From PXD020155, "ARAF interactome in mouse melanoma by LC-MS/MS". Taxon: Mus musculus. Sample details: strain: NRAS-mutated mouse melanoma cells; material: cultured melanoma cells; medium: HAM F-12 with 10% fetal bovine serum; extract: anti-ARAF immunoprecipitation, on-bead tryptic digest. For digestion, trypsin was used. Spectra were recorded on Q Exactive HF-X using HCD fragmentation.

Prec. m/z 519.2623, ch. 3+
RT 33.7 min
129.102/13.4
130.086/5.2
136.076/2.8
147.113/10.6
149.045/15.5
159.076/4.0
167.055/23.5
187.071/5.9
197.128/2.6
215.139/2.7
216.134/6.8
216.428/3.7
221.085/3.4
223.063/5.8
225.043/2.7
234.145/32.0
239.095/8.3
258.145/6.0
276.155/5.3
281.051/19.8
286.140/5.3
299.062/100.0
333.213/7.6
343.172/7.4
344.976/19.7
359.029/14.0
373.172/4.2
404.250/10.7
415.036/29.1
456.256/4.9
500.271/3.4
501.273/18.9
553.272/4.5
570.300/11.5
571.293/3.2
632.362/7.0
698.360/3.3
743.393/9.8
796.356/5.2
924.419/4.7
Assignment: GERLNQDQ[Ammonia-loss]LDAVSK
How sure: 0.45
Competing matches: GERLNQ[Ammonia-loss]DQLDAVSK, 0.15; GERLN[Ammonia-loss]QDQLDAVSK, 0.10; other, 0.30
The doubt is over which residue is modified.
Observed mass: 1554.765 Da
Identified fragments (first sequence):
234.145,y2
129.102,y1-H2O
570.300,b5
404.250,y4
147.113,y1
743.393,y7
333.213,y3
343.172,b3
632.362,y6
216.134,y2-H2O
258.145,internal AVS
187.071,b2
286.140,internal DAV
130.086,y1-NH3
796.356,b7-NH3
456.256,b4
924.419,b8
553.272,b5-NH3
373.172,internal DAVS
159.076,a2
698.360,b6